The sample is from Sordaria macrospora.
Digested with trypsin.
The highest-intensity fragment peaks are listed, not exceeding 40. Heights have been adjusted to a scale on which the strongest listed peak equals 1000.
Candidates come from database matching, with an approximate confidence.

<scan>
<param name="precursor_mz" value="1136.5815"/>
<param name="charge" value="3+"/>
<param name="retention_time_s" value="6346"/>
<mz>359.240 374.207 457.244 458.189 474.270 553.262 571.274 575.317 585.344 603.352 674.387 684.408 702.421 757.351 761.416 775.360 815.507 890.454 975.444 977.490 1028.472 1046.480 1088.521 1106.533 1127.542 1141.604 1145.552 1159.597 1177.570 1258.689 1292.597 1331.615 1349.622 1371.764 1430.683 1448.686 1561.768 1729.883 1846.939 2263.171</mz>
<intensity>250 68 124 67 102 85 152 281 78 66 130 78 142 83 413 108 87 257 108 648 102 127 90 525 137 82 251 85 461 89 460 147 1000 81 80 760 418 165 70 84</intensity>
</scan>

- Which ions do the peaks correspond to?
  359.240 y3 +ALR
474.270 y4 +D
575.317 y5 +T
674.387 y6 +V
761.416 y7 +S
890.454 y8 +E
977.490 y9 +S
1106.533 y10 +E
1177.570 y11 +A
1292.597 y12 +D
1349.622 y13 +G
1448.686 y14 +V
1561.768 y15 +I
2263.171 y21
775.360 b7
975.444 b9 +AE
1046.480 b10 +A
1145.552 b11 +V
1846.939 b17
457.244 y4-NH3
1088.521 y10-H2O
1331.615 y13-H2O
1430.683 y14-H2O
458.189 b5-H2O
571.274 b6-H2O
757.351 b7-H2O
1028.472 b10-H2O
1127.542 b11-H2O
1729.883 b16-H2O
374.207 internal PYL

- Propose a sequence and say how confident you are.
  ATESSIWAEAVKPYLTVIVGDAESESVTDALR
Chance of being right: 99%

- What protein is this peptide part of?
  Elongation factor 3 (SMACR_03040, A0A8S8ZNZ7), residues 384 to 415.